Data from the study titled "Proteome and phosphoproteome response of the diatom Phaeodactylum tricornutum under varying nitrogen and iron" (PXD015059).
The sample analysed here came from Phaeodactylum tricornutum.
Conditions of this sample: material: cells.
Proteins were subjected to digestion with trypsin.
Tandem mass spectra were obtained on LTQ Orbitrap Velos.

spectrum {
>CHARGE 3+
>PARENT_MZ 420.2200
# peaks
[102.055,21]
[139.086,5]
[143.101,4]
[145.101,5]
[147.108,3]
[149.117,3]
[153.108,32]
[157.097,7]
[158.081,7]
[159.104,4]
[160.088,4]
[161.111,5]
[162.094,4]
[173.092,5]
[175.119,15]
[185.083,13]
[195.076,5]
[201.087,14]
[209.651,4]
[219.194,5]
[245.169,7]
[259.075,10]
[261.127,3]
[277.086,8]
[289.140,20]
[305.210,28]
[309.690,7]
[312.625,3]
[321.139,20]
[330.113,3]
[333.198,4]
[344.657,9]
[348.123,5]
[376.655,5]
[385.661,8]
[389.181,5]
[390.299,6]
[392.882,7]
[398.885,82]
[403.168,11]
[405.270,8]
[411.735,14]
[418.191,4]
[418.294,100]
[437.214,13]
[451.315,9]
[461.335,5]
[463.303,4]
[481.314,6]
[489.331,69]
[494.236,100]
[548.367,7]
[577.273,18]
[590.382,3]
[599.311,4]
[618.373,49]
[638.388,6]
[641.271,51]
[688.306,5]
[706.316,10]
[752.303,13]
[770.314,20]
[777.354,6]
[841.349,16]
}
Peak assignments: immonium E at 102.055, int AE-CO at 173.092, y1 at 175.119, int AE at 201.087, int EM(ox)-H2O at 259.075, int EM(ox) at 277.086, y5-CH4SO(2+) at 289.140, intact tag at 305.210, y5-NH3(2+) at 312.625, y5(2+) at 321.139, int AEM(ox)-H2O at 330.113, int AEM(ox) at 348.123, y6-H2O(2+) at 376.655, y6(2+) at 385.661, a1 at 390.299, p-CH4SO(3+) at 398.885, b1 at 418.294, y3 at 437.214, a2 at 461.335, b2 at 489.331, y4 at 494.236, y5-CH4SO at 577.273, a3 at 590.382, b3 at 618.373, y5 at 641.271, y6-CH4SO at 706.316, y6-H2O at 752.303, y6 at 770.314, y7-CH4SO at 777.354, y7 at 841.349
Candidate sequences:
#1 (itraq8)-LAEM(ox)GFDR, very strong
Chemical formula: C47[13C]7H87N14[15N]O17S | Calculated mass: 1257.6330 Da | Explained intensity: 76% | Observed mass: 1257.638 Da | Residues whose order the peaks leave open: F6-D7